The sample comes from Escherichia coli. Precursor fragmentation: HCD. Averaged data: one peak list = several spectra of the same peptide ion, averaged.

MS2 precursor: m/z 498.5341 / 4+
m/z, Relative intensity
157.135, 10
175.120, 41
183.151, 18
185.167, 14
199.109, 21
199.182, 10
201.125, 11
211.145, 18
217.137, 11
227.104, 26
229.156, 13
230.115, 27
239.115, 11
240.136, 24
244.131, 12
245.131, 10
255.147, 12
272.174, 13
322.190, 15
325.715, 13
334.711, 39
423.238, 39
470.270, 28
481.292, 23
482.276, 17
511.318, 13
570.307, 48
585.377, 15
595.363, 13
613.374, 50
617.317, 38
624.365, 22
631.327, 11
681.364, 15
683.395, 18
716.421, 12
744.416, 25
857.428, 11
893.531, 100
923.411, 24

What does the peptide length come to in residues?
The peptide has 16 residues.

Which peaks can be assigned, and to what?
y1 (175.120); y2 (322.190); y3 (423.238); y4 (570.307); y5 (683.395); y7 (893.531); y8(2+) (511.318); y10(2+) (624.365); y15(4+) (470.270); b5 (613.374); b6 (744.416); b5-18 (595.363); a2 (199.182); a5 (585.377); a6 (716.421); PL-28 internal (183.151); PE-28 internal (199.109); PL internal (211.145); PE internal (227.104)

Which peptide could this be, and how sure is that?
ILRETMPEKPLLFTFR - 0.99